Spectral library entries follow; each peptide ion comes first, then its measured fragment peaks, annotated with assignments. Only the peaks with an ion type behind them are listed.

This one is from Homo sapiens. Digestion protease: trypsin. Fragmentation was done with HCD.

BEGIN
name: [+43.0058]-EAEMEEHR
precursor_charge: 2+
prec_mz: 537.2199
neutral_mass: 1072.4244
mass;I;annotation
173.056;100.0;b1+
701.304;90.8;y5+
175.119;74.0;y1+
570.263;69.1;y4+
901.384;69.1;y7+
312.178;66.5;y2+
830.347;56.2;y6+
145.061;41.2;a1+
441.220;37.9;y3+
244.093;33.0;b2+
201.087;26.8;internal AE
173.092;26.8;internal AE-CO
406.671;23.7;y6-H2O++
351.155;14.2;y5++
END
Certainty: confident